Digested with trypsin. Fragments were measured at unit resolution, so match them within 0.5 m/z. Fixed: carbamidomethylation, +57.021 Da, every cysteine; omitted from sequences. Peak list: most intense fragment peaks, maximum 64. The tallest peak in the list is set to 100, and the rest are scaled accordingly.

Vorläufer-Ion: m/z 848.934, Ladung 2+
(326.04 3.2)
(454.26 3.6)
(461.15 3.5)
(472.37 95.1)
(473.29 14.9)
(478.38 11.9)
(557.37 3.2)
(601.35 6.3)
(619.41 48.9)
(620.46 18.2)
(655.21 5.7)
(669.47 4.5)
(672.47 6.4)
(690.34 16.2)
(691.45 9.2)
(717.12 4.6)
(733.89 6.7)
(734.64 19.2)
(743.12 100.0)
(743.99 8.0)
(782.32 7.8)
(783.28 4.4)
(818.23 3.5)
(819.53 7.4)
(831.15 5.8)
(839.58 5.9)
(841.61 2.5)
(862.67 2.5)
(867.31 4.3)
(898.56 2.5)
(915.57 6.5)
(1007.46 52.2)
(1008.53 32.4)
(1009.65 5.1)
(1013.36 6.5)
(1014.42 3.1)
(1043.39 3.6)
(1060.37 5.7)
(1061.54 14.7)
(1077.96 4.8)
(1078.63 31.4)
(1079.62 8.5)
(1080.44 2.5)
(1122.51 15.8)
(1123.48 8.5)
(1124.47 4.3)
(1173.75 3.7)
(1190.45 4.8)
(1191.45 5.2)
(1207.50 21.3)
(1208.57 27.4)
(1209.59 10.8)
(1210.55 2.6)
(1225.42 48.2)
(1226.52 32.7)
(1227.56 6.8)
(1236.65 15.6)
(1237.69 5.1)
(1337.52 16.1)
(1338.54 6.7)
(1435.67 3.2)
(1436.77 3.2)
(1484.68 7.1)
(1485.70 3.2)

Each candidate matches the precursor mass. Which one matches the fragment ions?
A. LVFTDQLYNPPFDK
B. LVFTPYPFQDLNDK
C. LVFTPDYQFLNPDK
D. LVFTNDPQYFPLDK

D; LVFTNDPQYFPLDK.

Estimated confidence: very high, 99%
Ion assignments:
* 454.26 = y4-H2O
* 461.15 = b4
* 472.37 = y4
* 473.29 = y4 13C
* 557.37 = b5-H2O
* 601.35 = y5-H2O
* 619.41 = y5
* 620.46 = y5 13C
* 669.47 = y11 2+
* 672.47 = b6-H2O
* 690.34 = b6
* 691.45 = b6 13C
* 743.12 = y12 2+
* 782.32 = y6
* 783.28 = y6 13C
* 915.57 = b8
* 1007.46 = y8
* 1008.53 = y8 13C
* 1060.37 = b9-H2O
* 1061.54 = b9-NH3
* 1078.63 = b9
* 1079.62 = b9 13C
* 1122.51 = y9
* 1123.48 = y9 13C
* 1207.50 = b10-H2O
* 1208.57 = b10-NH3
* 1209.59 = b10-NH3 13C
* 1225.42 = b10
* 1226.52 = b10 13C
* 1236.65 = y10
* 1237.69 = y10 13C
* 1337.52 = y11
* 1338.54 = y11 13C
* 1435.67 = b12
* 1436.77 = b12 13C
* 1484.68 = y12
* 1485.70 = y12 13C